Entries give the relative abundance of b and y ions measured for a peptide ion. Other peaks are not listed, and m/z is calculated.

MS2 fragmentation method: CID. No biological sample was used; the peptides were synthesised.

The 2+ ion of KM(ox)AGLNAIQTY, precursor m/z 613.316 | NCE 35
182.081 60 y1
276.138 20 b2
283.129 490 y2
347.175 20 b3
351.684 30 b7²⁺
404.196 10 b4
408.226 50 b8²⁺
411.187 280 y3
472.255 100 b9²⁺
517.280 180 b5
522.779 999 b10²⁺
524.271 80 y4
595.309 300 y5
631.323 130 b6
702.360 240 b7
709.352 80 y6
815.444 849 b8
822.436 10 y7
879.457 30 y8
943.503 859 b9
950.494 40 y9
1044.551 60 b10

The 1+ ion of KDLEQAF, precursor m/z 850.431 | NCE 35
244.129 30 b2
357.213 70 b3
365.182 20 y3
486.256 220 b4
494.225 40 y4
607.309 60 y5
614.314 220 b5
685.352 999 b6
722.336 20 y6

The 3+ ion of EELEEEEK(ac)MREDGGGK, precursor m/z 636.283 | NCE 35
259.092 60 b2
318.177 50 y4
359.678 90 y7²⁺
372.177 60 b3
425.198 130 y8²⁺
433.204 20 y5
501.219 20 b4
510.251 210 y9²⁺
562.247 60 y6
574.772 360 y10²⁺
630.262 30 b5
639.293 30 y11²⁺
703.814 999 y12²⁺
759.304 170 b6
768.336 749 y13²⁺
795.335 10 b12²⁺
824.878 300 y14²⁺
849.388 10 y8

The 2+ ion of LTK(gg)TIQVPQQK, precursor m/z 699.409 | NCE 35
275.171 20 y2
457.277 120 b3
500.283 999 y4
558.325 60 b4
592.343 330 y9²⁺
599.351 220 y5
626.356 10 b10²⁺
642.867 140 y10²⁺
671.409 130 b5
727.410 160 y6
799.467 120 b6
840.494 140 y7
898.536 559 b7
941.541 240 y8
995.588 10 b8
1123.647 30 b9
1183.679 20 y9
1251.706 30 b10

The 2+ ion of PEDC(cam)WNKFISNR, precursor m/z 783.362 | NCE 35
227.103 20 b2
289.162 20 y2
342.130 130 b3
376.194 240 y3
489.278 220 y4
502.160 60 b4
532.785 10 y8²⁺
612.801 559 y9²⁺
636.346 539 y5
670.314 999 y10²⁺
688.240 80 b5
734.836 200 y11²⁺
764.441 210 y6
802.282 70 b6
878.484 290 y7
930.377 150 b7
1064.564 220 y8
1077.446 70 b8
1190.530 190 b9
1224.594 130 y9
1277.562 20 b10
1339.621 100 y10
1391.605 40 b11

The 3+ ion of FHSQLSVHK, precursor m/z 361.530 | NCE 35
147.113 92 y1
186.587 19 b3²⁺
192.124 19 y3²⁺
235.640 185 y4²⁺
250.616 37 b4²⁺
284.172 130 y2
285.135 833 b2
292.182 74 y5²⁺
307.158 111 b5²⁺
372.167 37 b3
383.240 389 y3
399.727 906 y7²⁺
468.738 481 b8²⁺
470.272 999 y4
500.225 500 b4
583.356 166 y5
613.309 111 b5
700.341 19 b6

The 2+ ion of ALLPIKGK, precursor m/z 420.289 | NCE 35
185.128 330 b2
271.687 40 y5²⁺
298.213 210 b3
318.726 20 b6²⁺
328.229 380 y6²⁺
384.771 20 y7²⁺
445.313 20 y4
542.366 999 y5
655.450 280 y6

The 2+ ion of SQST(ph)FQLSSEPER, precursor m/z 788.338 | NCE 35
303.130 20 b3
304.162 30 y2
401.214 859 y3
409.206 10 y7²⁺
473.235 20 y8²⁺
484.144 30 b4
530.257 320 y4
546.770 20 y9²⁺
617.289 569 y5
637.277 80 y10²⁺
680.793 70 y11²⁺
704.321 999 y6
744.822 130 y12²⁺
759.271 180 b6
817.405 649 y7
872.355 250 b7
945.464 669 y8
959.387 60 b8
1046.419 40 b9
1092.532 190 y9
1175.462 240 b10
1273.546 70 y10
1360.578 140 y11
1401.557 40 b12

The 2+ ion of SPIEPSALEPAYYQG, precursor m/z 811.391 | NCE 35
298.176 30 b3
367.161 120 y3
427.219 120 b4
530.225 40 y4
611.304 20 b6
682.341 50 b7
698.314 909 y6
795.425 250 b8
827.357 130 y7
924.467 999 b9
940.441 40 y8
1011.478 20 y9
1092.557 130 b11
1195.563 140 y11
1255.620 400 b12
1324.606 20 y12
1418.684 140 b13

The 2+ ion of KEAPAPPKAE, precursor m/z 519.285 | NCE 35
219.098 160 y2
258.145 160 b2
271.153 30 y5²⁺
297.666 80 b6²⁺
306.671 30 y6²⁺
329.182 390 b3
347.193 30 y3
355.198 70 y7²⁺
390.716 100 y8²⁺
410.240 50 b8²⁺
426.235 50 b4
444.245 160 y4
445.758 230 b9²⁺
455.237 30 y9²⁺
497.272 999 b5
541.298 849 y5
594.325 200 b6
612.335 10 y6
691.377 40 b7
709.388 929 y7
780.425 579 y8
819.472 300 b8
909.468 400 y9

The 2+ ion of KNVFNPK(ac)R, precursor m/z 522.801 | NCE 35
175.119 50 y1
243.145 40 b2
342.214 70 b3
345.224 10 y2
442.277 360 y3
458.754 20 y7²⁺
489.282 80 b4
556.320 290 y4
603.325 50 b5
703.389 649 y5
802.457 420 y6
870.483 90 b7
916.500 999 y7